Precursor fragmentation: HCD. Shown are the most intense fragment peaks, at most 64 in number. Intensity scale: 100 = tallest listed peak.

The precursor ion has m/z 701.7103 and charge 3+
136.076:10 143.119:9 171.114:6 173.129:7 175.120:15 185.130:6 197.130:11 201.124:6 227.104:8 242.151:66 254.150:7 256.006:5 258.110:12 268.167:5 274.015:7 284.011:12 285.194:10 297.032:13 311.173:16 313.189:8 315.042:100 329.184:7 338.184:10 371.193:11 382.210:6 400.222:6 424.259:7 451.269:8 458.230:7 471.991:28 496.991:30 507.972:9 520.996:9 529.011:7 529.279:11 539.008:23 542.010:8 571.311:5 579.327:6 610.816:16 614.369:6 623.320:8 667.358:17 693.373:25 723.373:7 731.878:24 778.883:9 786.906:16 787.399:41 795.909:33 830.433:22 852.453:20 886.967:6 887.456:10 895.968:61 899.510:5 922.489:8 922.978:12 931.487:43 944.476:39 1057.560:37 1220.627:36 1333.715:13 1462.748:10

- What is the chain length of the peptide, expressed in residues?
  Residue count: 18.

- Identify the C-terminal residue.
  Arginine, i.e. R.

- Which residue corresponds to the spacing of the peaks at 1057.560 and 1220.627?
  Taking the difference yields 163.067, in agreement with tyrosine (Y), residue mass 163.063.

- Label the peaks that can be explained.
  y1+	175.120
y2+	338.184
y3+	451.269
y4+	579.327
y5+	693.373
y6+	830.433
y7+	944.476
y8+	1057.560
y8++	529.279
y9+	1220.627
y9++	610.816
y10+	1333.715
y10++	667.358
y11+	1462.748
y11++	731.878
y12++	795.909
y13++	852.453
y14++	895.968
y15++	931.487
b3+	242.151
b4+	313.189
b5+	400.222
y11-NH3++	723.373
y12-H2O++	786.906
y12-NH3++	787.399
y14-H2O++	886.967
y14-NH3++	887.456
y15-H2O++	922.489
y15-NH3++	922.978
b5-H2O+	382.210
a4+	285.194
int GL-CO	143.119
int GL	171.114
int SL-CO	173.129
int LA	185.130
int SL	201.124
int QE	258.110
int SLQ-H2O	311.173
int SLQ	329.184
int LQE	371.193
int SLQE	458.230
immonium Y	136.076

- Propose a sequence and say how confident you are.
  AGLASLQELYLNHNQLYR
Estimated confidence: 99%

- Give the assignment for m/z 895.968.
  That's y14++ at m/z 895.968, in other words the last 14 residues (SLQELYLNHNQLYR), charge 2+.

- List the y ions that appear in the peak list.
  y1, y2, y3, y4, y5, y6, y7, y8, y9, y10, y11, y12, y13, y14 and y15.